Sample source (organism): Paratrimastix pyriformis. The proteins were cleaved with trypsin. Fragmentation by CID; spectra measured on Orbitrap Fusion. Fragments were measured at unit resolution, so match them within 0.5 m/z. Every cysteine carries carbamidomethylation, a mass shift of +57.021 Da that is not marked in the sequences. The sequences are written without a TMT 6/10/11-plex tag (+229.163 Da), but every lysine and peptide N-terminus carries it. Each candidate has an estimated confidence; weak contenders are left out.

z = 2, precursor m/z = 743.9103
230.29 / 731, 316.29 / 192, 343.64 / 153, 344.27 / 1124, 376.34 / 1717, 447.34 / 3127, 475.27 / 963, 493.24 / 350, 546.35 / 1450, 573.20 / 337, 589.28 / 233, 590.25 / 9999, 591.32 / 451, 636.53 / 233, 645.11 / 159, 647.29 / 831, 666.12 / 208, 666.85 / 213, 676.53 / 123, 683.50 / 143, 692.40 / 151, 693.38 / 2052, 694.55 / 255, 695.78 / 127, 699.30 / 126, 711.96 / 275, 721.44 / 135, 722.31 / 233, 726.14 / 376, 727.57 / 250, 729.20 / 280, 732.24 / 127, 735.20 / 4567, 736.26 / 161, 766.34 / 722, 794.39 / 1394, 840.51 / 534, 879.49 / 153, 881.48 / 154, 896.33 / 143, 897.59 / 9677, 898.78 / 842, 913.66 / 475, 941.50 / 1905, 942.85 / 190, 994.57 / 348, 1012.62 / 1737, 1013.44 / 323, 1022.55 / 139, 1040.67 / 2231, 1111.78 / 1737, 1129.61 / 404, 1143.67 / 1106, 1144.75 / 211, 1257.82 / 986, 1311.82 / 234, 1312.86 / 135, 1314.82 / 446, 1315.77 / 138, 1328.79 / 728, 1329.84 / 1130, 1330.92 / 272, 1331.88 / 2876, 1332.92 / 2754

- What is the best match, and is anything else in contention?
  - NMDGFFVAK [almost certain]

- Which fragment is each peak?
  b3 at 590.25, y6 at 897.59, precursor-H2O(2+) at 735.20, y2 or a2 at 447.34, b7 at 1040.67, y4 at 693.38, b6 at 941.50, y7 at 1012.62, y1 at 376.34, y3 at 546.35, b5 at 794.39, b1 at 344.27, y8 at 1143.67, b2 at 475.27, y6 13C at 898.78, b4 at 647.29, a5 at 766.34, y5 at 840.51, b3 13C at 591.32, y7-H2O at 994.57, b3-NH3 at 573.20, y7 13C at 1013.44, y4 13C at 694.55, y8 13C at 1144.75, a1 at 316.29, b7-H2O at 1022.55

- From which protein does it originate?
  Nucleolar protein 1 (PAPYR_1303, A0ABQ8UXL4), residues 500 to 508.